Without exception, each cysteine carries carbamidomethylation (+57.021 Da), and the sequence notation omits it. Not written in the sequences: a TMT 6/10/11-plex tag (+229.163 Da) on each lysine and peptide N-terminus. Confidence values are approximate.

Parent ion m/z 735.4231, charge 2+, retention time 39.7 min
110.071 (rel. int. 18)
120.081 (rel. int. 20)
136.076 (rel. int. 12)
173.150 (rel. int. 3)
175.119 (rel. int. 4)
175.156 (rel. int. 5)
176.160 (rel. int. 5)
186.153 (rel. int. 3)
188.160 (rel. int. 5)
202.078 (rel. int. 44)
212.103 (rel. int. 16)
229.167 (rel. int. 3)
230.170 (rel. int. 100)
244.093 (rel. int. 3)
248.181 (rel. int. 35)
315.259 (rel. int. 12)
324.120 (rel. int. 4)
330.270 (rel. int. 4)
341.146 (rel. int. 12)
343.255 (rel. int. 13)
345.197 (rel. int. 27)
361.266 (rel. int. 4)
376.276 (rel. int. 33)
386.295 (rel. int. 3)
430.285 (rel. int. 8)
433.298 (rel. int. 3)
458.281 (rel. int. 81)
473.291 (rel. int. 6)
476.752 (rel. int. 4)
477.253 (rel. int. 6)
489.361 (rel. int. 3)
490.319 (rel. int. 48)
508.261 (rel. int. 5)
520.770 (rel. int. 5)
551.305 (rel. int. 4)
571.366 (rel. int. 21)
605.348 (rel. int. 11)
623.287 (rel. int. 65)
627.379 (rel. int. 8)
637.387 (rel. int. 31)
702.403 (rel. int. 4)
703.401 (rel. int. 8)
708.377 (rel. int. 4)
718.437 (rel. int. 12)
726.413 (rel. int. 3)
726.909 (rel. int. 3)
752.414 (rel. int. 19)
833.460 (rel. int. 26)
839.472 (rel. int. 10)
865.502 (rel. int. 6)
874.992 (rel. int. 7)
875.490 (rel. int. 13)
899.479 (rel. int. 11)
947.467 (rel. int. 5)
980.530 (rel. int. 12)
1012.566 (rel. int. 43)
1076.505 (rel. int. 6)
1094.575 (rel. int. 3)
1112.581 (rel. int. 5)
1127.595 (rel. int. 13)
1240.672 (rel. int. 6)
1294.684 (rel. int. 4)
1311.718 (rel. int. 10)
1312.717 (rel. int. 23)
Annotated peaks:
376.276 y1
490.319 y2
637.387 y3
752.414 y4
899.479 y5
1012.566 y6
345.197 b1
458.281 b2
571.366 b3
718.437 b4
833.460 b5
980.530 b6
1094.575 b7
473.291 y2-NH3
430.285 a2
726.413 precursor-H2O++
726.909 precursor-NH3++
120.081 immonium F
230.170 whole tag
Rank 1: DILFDFNK - near certain, 99%
Modified residues: only the fixed ones
Precursor mass error: -1.0 ppm
Bonds covered: 7 of 7
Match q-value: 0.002

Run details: In terms of species, the sample is from Chryseobacterium sp. P567. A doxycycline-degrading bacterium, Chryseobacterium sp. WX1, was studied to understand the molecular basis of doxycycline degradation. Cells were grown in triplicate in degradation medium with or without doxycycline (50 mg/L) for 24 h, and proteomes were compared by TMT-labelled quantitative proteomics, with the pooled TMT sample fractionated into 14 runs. Conditions of this sample: strain: WX1; material: cells; time: 24 h; medium: doxycycline degradation medium. Digestion: trypsin. MS instrument: Orbitrap Exploris 480 | fragmentation: HCD.